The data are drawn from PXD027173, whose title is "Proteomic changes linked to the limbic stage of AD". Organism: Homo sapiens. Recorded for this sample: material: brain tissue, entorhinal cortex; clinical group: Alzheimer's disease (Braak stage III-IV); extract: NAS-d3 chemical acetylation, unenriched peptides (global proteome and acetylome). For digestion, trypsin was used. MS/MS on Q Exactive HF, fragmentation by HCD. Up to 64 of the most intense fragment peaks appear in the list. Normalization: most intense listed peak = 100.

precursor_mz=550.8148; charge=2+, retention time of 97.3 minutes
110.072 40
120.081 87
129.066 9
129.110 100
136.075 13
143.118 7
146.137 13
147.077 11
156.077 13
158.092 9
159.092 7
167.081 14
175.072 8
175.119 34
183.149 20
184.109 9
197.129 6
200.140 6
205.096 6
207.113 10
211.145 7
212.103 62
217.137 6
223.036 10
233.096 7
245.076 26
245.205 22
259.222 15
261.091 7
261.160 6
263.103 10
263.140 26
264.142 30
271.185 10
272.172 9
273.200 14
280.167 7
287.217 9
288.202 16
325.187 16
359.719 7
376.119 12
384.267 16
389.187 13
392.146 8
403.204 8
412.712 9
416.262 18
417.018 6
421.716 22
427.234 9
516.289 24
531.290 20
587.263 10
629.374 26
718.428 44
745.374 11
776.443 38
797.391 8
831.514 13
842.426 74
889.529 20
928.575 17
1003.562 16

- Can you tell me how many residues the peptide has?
  9 residues in total.

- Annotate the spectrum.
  [(120.081, "imm. F"), (212.103, "b2"), (776.443, "y6"), (175.119, "y1"), (629.374, "y5"), (516.289, "y4"), (889.529, "y7"), (1003.562, "y8"), (325.187, "b3"), (184.109, "a2"), (158.092, "y1-NH3"), (403.204, "y3")]

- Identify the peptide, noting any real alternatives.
  PNIFILNNR
Certainty: near certain

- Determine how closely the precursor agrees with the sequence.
  The calculated m/z comes out at 550.8142, for an error of +1.1 ppm.

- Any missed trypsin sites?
  Missed sites: 0.